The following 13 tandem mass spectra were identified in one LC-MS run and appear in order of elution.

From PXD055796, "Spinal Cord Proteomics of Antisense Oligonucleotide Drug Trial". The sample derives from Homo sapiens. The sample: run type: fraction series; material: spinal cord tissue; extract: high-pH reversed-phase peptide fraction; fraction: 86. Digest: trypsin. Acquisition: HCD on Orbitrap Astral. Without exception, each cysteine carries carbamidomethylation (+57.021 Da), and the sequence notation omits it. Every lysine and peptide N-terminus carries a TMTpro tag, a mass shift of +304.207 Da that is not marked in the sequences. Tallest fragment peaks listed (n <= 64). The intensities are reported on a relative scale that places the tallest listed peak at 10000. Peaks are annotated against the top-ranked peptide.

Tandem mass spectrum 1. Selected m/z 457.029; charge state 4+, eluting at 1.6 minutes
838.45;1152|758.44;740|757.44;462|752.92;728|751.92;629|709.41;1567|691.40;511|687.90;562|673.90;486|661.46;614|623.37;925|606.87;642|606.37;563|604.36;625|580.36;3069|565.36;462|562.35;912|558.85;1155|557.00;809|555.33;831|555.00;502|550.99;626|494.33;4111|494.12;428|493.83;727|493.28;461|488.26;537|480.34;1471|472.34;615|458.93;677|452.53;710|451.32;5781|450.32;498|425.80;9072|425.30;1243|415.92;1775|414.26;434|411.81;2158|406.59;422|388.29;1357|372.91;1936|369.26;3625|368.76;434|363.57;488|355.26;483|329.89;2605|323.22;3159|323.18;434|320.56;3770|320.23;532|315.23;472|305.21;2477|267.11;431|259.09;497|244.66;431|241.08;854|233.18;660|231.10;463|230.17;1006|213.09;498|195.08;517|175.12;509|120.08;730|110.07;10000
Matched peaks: {"110.07": "immonium H", "425.80": "b2^2+", "451.32": "y1", "494.33": "b3^2+", "369.26": "b1^2+", "580.36": "y2", "329.89": "b3^3+", "305.21": "cleaved tag", "372.91": "b4^3+", "415.92": "b5^3+", "709.41": "y3", "558.85": "b4^2+", "838.45": "y4", "623.37": "b5^2+", "562.35": "y2-H2O", "241.08": "EE-H2O internal", "452.53": "p-H2O^4+", "458.93": "b6^3+", "687.90": "b6^2+", "488.26": "y5^2+", "259.09": "EE internal", "231.10": "EE-CO internal", "267.11": "HE internal"}
Interpretation: KLHEEEK 99%
Calculated mass: 1824.0927 Da
Bond coverage: 6 of 6
Protein: Intersectin-1 (ITSN1, Q15811)
Organism: Homo sapiens

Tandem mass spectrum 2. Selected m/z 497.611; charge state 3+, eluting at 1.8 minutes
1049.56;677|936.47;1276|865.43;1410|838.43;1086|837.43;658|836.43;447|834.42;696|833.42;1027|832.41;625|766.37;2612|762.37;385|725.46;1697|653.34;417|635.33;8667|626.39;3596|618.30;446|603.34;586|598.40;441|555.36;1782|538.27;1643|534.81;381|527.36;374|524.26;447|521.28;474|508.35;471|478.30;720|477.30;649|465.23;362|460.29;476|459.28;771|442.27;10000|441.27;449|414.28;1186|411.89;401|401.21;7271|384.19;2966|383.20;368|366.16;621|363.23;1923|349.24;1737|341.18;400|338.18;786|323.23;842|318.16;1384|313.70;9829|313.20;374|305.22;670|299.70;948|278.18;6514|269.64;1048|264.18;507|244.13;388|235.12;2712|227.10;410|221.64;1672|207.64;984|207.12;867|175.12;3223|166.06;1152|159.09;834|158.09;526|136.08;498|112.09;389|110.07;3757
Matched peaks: {"442.27": "b1", "313.70": "b3^2+", "635.33": "y5", "401.21": "y3", "278.18": "b2^2+", "110.07": "immonium H", "626.39": "b3", "175.12": "y1", "384.19": "y3-NH3", "235.12": "PH internal", "766.37": "y6", "363.23": "b4^2+", "555.36": "b2", "725.46": "b4", "221.64": "b1^2+", "538.27": "y4", "865.43": "y7", "318.16": "y5^2+", "936.47": "y8", "414.28": "a1", "269.64": "y4^2+", "207.12": "PH-CO internal", "1049.56": "y9", "305.22": "cleaved tag", "158.09": "y1-NH3", "618.30": "y5-NH3", "598.40": "a3", "227.10": "PE internal", "112.09": "immonium R-NH3", "527.36": "a2", "383.20": "y3-H2O", "465.23": "VMPH internal"}
Interpretation: HLAVMPHPER 99%
Calculated mass: 1489.8148 Da
Bond coverage: 8 of 9
Protein: Phosphoribosylformylglycinamidine synthase (PFAS, O15067)
Organism: Homo sapiens

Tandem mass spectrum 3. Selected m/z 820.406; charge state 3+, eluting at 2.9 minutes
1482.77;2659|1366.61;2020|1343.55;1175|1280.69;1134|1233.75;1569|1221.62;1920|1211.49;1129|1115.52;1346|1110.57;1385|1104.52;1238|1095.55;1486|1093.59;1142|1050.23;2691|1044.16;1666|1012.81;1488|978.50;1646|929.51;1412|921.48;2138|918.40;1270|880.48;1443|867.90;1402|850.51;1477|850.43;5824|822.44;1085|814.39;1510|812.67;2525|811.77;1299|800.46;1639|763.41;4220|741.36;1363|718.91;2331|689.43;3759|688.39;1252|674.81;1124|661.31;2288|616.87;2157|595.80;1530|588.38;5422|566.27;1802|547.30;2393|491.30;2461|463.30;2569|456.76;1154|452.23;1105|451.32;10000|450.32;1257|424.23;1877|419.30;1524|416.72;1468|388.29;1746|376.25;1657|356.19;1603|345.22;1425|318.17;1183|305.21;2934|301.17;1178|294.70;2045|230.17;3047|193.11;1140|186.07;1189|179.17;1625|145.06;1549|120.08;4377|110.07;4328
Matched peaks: {"451.32": "y1", "850.43": "b5", "588.38": "y2", "120.08": "immonium F", "110.07": "immonium H", "763.41": "b4", "689.43": "y3", "305.21": "cleaved tag", "463.30": "a1", "491.30": "b1", "547.30": "y6^2+", "921.48": "b6", "294.70": "y2^2+", "1366.61": "b11", "978.50": "b7", "800.46": "y4-H2O", "145.06": "SG internal", "595.80": "y7-NH3^2+", "814.39": "p-H2O^3+", "345.22": "y3^2+", "929.51": "y5-NH3", "741.36": "y10^2+", "1093.59": "y6", "822.44": "a5"}
Interpretation: WSGQSAGGCGNFQETHK 99%
Calculated mass: 2458.1945 Da
Bond coverage: 9 of 16
Protein: Calpain-7 (CAPN7, Q9Y6W3)
Organism: Homo sapiens

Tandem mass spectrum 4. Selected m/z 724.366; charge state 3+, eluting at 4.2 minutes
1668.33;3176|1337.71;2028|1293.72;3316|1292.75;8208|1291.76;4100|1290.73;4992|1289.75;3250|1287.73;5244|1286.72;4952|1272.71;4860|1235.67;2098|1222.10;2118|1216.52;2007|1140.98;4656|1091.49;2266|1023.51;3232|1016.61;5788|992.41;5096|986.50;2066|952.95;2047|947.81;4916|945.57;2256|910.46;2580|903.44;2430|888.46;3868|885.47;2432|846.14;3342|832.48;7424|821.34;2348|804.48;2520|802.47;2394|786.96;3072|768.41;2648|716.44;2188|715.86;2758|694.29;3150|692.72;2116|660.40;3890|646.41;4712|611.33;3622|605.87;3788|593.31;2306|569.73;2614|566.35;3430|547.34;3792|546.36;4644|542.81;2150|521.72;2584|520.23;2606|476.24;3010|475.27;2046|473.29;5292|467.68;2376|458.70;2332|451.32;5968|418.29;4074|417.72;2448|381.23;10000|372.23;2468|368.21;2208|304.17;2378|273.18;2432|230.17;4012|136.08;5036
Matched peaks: {"832.48": "b5", "1016.61": "b7", "992.41": "y9-CH4SO", "546.36": "b2", "660.40": "b3", "694.29": "y6", "569.73": "y10-NH3^2+", "520.23": "y4", "1091.49": "y10-CH4SO", "945.57": "b6"}
Interpretation: QLNTAIAVSQM(+15.99)SSGQCR 85% / LQNTAIAVSQM(+15.99)SSGQCR 5%
The peaks leave doubt about the order of one residue pair.
Calculated mass: 2170.0795 Da
Bond coverage: 7 of 16
Protein: Huntingtin-interacting protein 1-related protein (HIP1R, O75146)
Organism: Homo sapiens

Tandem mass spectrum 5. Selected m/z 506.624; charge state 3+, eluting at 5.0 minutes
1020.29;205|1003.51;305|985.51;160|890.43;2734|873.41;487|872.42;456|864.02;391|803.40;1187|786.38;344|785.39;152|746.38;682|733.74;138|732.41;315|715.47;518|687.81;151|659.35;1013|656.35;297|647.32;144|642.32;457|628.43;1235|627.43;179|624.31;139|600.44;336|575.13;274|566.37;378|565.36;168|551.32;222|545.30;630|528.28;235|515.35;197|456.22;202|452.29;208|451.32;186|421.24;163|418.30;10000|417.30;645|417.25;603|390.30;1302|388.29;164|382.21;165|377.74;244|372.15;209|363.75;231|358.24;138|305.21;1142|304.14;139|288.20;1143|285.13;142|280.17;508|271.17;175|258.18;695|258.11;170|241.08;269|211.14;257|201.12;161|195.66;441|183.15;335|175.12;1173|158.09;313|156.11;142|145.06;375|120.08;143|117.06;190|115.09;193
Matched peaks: {"418.30": "b1", "890.43": "y8", "390.30": "a1", "628.43": "b3", "803.40": "y7", "175.12": "y1", "288.20": "y2", "305.21": "cleaved tag", "659.35": "y5", "746.38": "y6", "545.30": "y4", "417.25": "y3", "715.47": "b4", "873.41": "y8-NH3", "642.32": "y5-NH3", "872.42": "y8-H2O", "145.06": "SG internal", "786.38": "y7-NH3", "600.44": "a3", "183.15": "PL-CO internal", "158.09": "y1-NH3", "1003.51": "y9", "211.14": "PL internal", "528.28": "y4-NH3", "372.15": "NQE internal", "515.35": "b2", "117.06": "SG-CO internal", "271.17": "y2-NH3", "258.11": "QE internal", "201.12": "LS internal", "985.51": "y9-H2O", "785.39": "y7-H2O"}
Interpretation: IPLSGSNQEIR 99%
Calculated mass: 1516.8534 Da
Bond coverage: 10 of 10
Protein: Ermin (ERMN, Q8TAM6)
Organism: Homo sapiens

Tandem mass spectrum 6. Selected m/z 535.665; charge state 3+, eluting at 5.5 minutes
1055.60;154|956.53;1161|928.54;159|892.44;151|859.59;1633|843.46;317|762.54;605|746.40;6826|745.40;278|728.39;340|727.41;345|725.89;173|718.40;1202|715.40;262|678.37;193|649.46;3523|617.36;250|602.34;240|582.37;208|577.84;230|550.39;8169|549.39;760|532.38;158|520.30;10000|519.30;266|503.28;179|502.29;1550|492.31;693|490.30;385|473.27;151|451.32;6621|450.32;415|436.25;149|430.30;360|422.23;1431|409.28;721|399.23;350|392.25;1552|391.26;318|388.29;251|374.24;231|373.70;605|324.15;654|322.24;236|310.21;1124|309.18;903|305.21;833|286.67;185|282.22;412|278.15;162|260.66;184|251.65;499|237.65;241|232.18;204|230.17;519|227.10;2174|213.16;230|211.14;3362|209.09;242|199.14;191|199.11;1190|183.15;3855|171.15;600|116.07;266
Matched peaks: {"520.30": "b2", "550.39": "y2", "746.40": "b4", "451.32": "y1", "183.15": "PL-CO internal", "649.46": "y3", "211.14": "PL internal", "227.10": "PE internal", "859.59": "y5", "392.25": "b1", "502.29": "b2-H2O", "718.40": "a4", "199.11": "PE-CO internal", "956.53": "b6", "310.21": "PLV internal", "305.21": "cleaved tag", "492.31": "a2", "324.15": "PEP internal", "762.54": "y4", "171.15": "VV-CO internal", "430.30": "y5^2+", "728.39": "b4-H2O", "843.46": "b5", "617.36": "b3", "209.09": "PE-H2O internal", "213.16": "LV internal", "199.14": "VV internal", "503.28": "b2-NH3", "928.54": "a6", "532.38": "y2-H2O", "1055.60": "b7"}
Interpretation: SQPEPLVVK 99%
Calculated mass: 1603.9794 Da
Bond coverage: 8 of 8
Protein: Methanethiol oxidase (SELENBP1, Q13228)
Organism: Homo sapiens

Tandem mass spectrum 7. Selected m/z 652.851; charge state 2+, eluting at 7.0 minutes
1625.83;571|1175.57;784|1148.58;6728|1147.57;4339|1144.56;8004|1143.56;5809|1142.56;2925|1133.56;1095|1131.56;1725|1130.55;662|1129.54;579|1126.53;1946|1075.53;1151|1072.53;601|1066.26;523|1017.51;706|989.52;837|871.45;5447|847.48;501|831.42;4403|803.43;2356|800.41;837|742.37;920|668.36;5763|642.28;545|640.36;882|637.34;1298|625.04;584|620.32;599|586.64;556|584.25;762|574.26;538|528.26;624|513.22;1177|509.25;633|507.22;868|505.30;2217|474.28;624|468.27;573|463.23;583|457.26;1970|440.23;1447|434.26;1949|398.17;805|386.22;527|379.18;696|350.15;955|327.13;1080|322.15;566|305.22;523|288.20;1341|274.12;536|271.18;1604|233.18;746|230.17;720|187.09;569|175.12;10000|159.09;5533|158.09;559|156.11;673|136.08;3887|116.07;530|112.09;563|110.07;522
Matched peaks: {"175.12": "y1", "668.36": "b3", "159.09": "immonium W", "871.45": "y6", "831.42": "b4", "136.08": "immonium Y", "803.43": "a4", "505.30": "b2", "457.26": "y3-NH3", "434.26": "b1", "271.18": "y2-NH3", "288.20": "y2", "637.34": "y4", "513.22": "YYW internal", "327.13": "YY internal", "350.15": "YW internal", "640.36": "a3", "800.41": "y5", "398.17": "AYY internal", "584.25": "AYYW internal", "1017.51": "b5", "474.28": "y3", "620.32": "y4-NH3", "322.15": "YW-CO internal", "112.09": "immonium R-NH3", "158.09": "y1-NH3"}
Interpretation: EAYYWLR 99%
Calculated mass: 1303.6886 Da
Bond coverage: 6 of 6
Protein: Dolichyl-diphosphooligosaccharide--protein glycosyltransferase subunit STT3A (STT3A, P46977)
Organism: Homo sapiens

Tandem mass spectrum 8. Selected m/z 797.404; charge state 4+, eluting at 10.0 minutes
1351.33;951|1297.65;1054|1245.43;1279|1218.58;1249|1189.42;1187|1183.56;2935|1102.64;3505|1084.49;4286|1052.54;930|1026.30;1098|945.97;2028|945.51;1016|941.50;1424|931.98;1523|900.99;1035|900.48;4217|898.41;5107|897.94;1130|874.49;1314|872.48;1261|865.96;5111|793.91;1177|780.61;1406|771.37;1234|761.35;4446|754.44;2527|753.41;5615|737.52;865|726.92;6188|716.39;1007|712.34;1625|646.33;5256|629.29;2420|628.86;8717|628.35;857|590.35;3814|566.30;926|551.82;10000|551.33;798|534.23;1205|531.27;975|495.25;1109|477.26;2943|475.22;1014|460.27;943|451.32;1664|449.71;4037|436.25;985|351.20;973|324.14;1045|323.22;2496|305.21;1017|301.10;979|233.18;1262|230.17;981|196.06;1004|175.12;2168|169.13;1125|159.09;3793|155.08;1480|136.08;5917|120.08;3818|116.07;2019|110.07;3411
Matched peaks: {"551.82": "b4^2+", "628.86": "b6^2+", "726.92": "b8^2+", "136.08": "immonium Y", "646.33": "y5", "865.96": "b10^2+", "898.41": "y7", "761.35": "y6", "1084.49": "y8", "449.71": "y7^2+", "159.09": "immonium W", "1102.64": "b4", "110.07": "immonium H", "1183.56": "y9", "629.29": "PGPVYD internal", "175.12": "y1", "945.97": "b11^2+", "155.08": "PG internal", "534.23": "y8-NH3^2+", "324.14": "WH internal", "305.21": "cleaved tag", "475.22": "PVYD internal", "351.20": "PGPV internal", "460.27": "y3", "737.52": "b1"}
Interpretation: KYSDPGPVYDCLVWHDGEVWR 99%
Calculated mass: 3185.5890 Da
Bond coverage: 13 of 20
Protein: Tripeptidyl-peptidase 2 (TPP2, P29144)
Organism: Homo sapiens

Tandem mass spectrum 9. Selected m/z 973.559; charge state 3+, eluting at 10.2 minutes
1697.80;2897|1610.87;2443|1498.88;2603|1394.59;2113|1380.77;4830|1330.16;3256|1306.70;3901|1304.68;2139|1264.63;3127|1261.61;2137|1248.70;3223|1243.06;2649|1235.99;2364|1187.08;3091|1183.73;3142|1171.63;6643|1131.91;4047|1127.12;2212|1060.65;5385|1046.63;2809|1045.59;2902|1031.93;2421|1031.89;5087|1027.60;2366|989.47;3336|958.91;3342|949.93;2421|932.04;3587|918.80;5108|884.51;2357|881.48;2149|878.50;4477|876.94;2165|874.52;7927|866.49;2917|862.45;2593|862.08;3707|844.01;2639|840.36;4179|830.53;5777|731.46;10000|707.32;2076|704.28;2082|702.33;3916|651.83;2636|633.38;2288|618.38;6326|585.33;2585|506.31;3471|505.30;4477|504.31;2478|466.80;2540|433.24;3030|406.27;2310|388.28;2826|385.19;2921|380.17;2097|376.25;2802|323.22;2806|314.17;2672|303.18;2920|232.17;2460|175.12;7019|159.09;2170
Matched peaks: {"731.46": "b4", "874.52": "b11^2+", "175.12": "y1", "1171.63": "y10", "618.38": "b3", "830.53": "b5", "505.30": "b2", "303.18": "y2", "376.25": "b1"}
Interpretation: AELLVTEAPSKPITVTVEEQR 90%
Calculated mass: 2917.6621 Da
Bond coverage: 8 of 20
Protein: Basement membrane-specific heparan sulfate proteoglycan core protein (HSPG2, P98160)
Organism: Homo sapiens

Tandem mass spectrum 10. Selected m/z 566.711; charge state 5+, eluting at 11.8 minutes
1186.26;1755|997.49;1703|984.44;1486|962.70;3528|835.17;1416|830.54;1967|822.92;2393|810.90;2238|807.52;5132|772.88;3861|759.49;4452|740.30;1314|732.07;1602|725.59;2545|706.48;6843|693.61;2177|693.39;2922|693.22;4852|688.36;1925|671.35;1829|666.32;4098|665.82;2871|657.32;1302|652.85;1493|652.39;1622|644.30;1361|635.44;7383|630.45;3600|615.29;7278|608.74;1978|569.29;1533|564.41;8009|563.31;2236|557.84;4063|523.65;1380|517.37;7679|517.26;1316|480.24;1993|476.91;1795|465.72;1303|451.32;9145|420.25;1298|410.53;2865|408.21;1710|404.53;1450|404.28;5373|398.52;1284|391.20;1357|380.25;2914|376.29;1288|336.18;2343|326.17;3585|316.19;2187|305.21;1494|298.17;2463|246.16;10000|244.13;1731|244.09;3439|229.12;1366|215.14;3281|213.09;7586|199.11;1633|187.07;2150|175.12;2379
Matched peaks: {"246.16": "y2", "517.37": "b2", "615.29": "y12^2+", "404.28": "b1", "759.49": "b4", "666.32": "y13^2+ iso1", "772.88": "y15^2+", "630.45": "b3", "244.09": "GEG internal", "665.82": "y13^2+", "410.53": "y12^3+", "298.17": "TIT-H2O internal", "175.12": "y1", "336.18": "y6^2+", "563.31": "p-NH3^5+", "316.19": "TIT internal", "830.54": "b5", "671.35": "y6", "305.21": "cleaved tag", "465.72": "y9^2+", "376.29": "a1"}
Interpretation: VLLEAGEGLVTITPTTGSDGRPDAR 99%
Calculated mass: 2828.5204 Da
Bond coverage: 12 of 24
Protein: Dipeptidyl peptidase 3 (DPP3, Q9NY33)
Organism: Homo sapiens

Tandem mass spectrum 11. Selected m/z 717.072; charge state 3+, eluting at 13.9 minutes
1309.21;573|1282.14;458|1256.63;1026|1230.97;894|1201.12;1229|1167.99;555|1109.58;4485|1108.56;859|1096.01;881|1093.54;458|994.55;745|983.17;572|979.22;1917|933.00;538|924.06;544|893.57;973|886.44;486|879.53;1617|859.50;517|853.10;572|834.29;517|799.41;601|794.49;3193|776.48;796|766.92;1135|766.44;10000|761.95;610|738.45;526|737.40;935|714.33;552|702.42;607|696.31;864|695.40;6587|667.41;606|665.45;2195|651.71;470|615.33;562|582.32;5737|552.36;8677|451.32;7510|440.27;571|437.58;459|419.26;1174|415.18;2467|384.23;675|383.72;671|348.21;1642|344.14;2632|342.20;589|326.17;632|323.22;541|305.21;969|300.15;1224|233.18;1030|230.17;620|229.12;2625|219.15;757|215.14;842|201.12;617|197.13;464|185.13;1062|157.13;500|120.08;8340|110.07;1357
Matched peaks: {"766.44": "b4", "552.36": "y2", "120.08": "immonium F", "451.32": "y1", "695.40": "b3", "582.32": "b2", "1109.58": "b7", "794.49": "y4", "344.14": "LDD internal", "229.12": "LD internal", "415.18": "ALDD internal", "665.45": "y3", "879.53": "b5", "300.15": "ALD internal", "419.26": "b1", "185.13": "IA internal", "1256.63": "b8", "893.57": "y5", "305.21": "cleaved tag", "215.14": "IT internal", "776.48": "y4-H2O", "994.55": "b6", "201.12": "LD-CO internal", "667.41": "a3", "342.20": "VEI internal", "738.45": "a4", "157.13": "IA-CO internal", "197.13": "IT-H2O internal"}
Interpretation: NYIALDDFVEITK 99%
Calculated mass: 2148.1964 Da
Bond coverage: 12 of 12
Protein: Wolframin (WFS1, O76024)
Organism: Homo sapiens

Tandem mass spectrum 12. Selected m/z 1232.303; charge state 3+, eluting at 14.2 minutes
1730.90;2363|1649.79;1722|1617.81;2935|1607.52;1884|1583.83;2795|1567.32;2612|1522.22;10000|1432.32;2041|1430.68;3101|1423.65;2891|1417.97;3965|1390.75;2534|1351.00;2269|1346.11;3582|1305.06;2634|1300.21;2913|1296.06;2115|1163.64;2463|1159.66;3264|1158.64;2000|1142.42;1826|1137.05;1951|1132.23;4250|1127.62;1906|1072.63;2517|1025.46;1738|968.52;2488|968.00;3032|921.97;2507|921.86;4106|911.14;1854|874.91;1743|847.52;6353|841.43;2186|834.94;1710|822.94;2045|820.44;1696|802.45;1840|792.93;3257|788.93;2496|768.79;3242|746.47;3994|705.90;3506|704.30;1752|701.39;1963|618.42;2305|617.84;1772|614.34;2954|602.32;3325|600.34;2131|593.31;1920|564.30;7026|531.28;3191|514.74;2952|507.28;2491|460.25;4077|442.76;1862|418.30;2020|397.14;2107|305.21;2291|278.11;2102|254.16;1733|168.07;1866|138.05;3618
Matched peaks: {"847.52": "b5", "460.25": "y4", "746.47": "b4", "602.32": "y6", "1159.66": "b8", "531.28": "y5", "1617.81": "y16", "1072.63": "b7", "1730.90": "y17", "618.42": "b3", "305.21": "cleaved tag", "418.30": "b1", "701.39": "y7", "802.45": "y8"}
Interpretation: IVTQTPQSPSQNMFTINSETGDIVTVAAGLDR 90%
Calculated mass: 3693.8844 Da
Bond coverage: 13 of 31
Protein: Cadherin-4 (CDH4, P55283)
Organism: Homo sapiens

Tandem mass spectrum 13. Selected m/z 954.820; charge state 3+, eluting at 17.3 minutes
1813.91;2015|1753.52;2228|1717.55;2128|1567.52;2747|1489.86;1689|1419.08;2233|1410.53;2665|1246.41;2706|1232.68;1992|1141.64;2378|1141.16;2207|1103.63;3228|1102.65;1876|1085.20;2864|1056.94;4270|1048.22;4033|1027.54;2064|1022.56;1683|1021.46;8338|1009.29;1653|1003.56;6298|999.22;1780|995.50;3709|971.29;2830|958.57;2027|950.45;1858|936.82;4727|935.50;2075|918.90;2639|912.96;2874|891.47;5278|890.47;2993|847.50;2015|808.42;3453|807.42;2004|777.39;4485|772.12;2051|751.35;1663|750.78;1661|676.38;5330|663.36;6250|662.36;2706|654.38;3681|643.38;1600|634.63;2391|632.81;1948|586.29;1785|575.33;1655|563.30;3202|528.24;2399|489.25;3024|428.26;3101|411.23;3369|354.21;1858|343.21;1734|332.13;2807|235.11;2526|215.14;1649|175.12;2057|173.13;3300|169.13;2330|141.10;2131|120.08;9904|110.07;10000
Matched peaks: {"120.08": "immonium F", "1003.56": "y9", "676.38": "b3", "777.39": "y7", "995.50": "b6", "411.23": "y4-NH3", "563.30": "b2", "428.26": "y4", "890.47": "y8", "662.36": "y6", "175.12": "y1", "807.42": "b4", "354.21": "y3-NH3", "575.33": "y5"}
Interpretation: EELMTSSSFDSLEVLLDSFGPVR 99%
Calculated mass: 2861.4329 Da
Bond coverage: 11 of 22
Protein: Astrotactin-1 (ASTN1, O14525)
Organism: Homo sapiens